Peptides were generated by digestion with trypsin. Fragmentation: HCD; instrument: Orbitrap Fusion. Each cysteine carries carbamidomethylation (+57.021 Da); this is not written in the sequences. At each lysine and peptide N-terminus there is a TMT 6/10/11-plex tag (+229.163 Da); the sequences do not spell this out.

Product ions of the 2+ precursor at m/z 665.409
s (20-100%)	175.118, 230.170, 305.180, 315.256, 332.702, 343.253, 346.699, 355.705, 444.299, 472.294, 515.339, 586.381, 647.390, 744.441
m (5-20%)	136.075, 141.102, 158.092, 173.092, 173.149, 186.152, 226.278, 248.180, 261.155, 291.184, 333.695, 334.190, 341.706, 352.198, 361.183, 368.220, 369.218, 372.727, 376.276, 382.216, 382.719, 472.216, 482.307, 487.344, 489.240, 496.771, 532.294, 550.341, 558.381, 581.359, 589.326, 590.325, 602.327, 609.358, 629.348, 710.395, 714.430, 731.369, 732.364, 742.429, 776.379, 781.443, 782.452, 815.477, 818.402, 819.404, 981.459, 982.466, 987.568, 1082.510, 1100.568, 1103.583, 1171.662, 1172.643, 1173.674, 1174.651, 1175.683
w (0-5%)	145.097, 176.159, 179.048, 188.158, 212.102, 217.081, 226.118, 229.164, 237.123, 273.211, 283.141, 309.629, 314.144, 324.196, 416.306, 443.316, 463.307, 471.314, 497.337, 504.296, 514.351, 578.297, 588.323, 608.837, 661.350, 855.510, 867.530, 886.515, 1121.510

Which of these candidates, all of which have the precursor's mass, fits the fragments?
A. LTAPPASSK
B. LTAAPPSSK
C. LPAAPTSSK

The peptide is LTAAPPSSK (B). The b and y ion matches total 10 for A, 15 for B and 6 for C.

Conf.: 0.99
Peak identities: 376.276 is y1 | 463.307 is y2 | 550.341 is y3 | 647.390 is y4 | 324.196 is y4(2+) | 744.441 is y5 | 372.727 is y5(2+) | 815.477 is y6 | 886.515 is y7 | 987.568 is y8 | 343.253 is b1 | 444.299 is b2 | 515.339 is b3 | 586.381 is b4 | 867.530 is b7 | 497.337 is b3-H2O | 315.256 is a1 | 416.306 is a2 | 487.344 is a3 | 558.381 is a4 | 230.170 is whole tag